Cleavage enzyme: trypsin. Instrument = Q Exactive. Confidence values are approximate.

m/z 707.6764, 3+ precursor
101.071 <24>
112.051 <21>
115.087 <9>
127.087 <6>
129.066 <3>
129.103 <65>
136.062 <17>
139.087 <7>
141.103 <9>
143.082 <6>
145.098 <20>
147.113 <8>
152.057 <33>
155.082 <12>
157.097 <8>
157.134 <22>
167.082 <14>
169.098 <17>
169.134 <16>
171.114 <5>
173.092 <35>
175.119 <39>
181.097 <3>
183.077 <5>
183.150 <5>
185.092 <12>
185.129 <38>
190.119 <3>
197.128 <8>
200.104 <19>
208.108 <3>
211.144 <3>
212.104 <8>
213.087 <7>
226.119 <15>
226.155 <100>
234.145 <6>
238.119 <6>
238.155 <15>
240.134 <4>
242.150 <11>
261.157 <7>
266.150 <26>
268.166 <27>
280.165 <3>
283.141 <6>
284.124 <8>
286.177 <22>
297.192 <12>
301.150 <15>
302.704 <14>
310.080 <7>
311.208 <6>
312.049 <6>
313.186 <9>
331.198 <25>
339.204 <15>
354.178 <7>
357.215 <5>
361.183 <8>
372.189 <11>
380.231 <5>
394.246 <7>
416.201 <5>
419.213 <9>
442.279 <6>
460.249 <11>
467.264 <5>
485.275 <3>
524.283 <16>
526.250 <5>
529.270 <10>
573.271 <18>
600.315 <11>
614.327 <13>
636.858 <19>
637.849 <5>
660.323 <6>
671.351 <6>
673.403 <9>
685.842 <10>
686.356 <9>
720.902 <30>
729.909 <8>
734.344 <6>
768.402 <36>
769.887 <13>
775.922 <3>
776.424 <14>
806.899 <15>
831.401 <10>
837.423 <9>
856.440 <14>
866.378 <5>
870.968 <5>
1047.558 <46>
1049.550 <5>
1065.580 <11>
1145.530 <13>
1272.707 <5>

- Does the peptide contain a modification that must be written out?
  Yes - phosphorylation on S12 and phosphorylation on S16.

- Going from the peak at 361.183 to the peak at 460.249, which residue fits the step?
  The gap amounts to 99.066; the matching residue is valine (V) at residue mass 99.068.

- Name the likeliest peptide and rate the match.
  IATAQPAPKPIS[+79.9663]PAAS[+79.9663]VADR
Certainty: very high, 99%

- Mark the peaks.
  101.071 imm. Q; 157.134 a2; 175.119 y1; 181.097 y3++; 185.129 b2; 240.134 internal PAA; 266.150 internal PAP; 268.166 b3-H2O; 283.141 internal TAQ-H2O; 286.177 b3; 297.192 internal APK; 301.150 internal TAQ; 310.080 internal AAS[+79.9663]; 339.204 b4-H2O; 357.215 b4; 361.183 y3; 372.189 internal ATAQ; 394.246 internal PAPK; 460.249 y4; 467.264 b5-H2O; 485.275 b5; 529.270 y5-H3PO4; 573.271 y11-H3PO4++; 600.315 y6-H3PO4; 671.351 y7-H3PO4; 685.842 y13-H3PO4++; 768.402 y8-H3PO4; 769.887 y15-H3PO4++; 831.401 b16++; 866.378 y8; 1145.530 y11-H3PO4

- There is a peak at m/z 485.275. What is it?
  m/z 485.275, ion b5, the first 5 residues (IATAQ), charge 1+.